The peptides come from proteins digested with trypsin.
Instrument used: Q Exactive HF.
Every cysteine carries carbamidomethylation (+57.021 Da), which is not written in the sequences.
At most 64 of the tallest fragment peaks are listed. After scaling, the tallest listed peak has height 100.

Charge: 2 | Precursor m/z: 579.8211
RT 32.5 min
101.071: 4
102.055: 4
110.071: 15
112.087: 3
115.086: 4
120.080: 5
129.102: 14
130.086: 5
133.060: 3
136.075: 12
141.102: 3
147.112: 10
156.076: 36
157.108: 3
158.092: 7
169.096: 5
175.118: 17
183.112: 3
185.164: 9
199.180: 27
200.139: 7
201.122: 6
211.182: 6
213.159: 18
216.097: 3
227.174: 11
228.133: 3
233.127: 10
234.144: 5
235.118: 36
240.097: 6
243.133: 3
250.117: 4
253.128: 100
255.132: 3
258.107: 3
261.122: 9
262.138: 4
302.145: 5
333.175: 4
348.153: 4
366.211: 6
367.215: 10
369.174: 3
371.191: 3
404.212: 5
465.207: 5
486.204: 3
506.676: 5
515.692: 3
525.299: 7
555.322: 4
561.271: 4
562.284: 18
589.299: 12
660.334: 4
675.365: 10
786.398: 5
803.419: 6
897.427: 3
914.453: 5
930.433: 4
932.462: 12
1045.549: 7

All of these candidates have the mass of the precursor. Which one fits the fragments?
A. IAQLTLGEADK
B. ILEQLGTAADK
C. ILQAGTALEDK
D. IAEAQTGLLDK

Option B, ILEQLGTAADK. Matched b and y ion counts: 4 for A, 10 for B, 5 for C and 3 for D.

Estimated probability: 99%
Matched peaks:
199.180: a2+
562.284: y6+
129.102: y1-H2O+
932.462: y9+
227.174: b2+
147.112: y1+
675.365: y7+
1045.549: y10+
803.419: y8+
914.453: y9-H2O+
786.398: y8-NH3+
404.212: y4+
130.086: y1-NH3+
333.175: y3+
101.071: imm Q
102.055: imm E
262.138: y2+
258.107: internal AAD
371.191: internal LEQ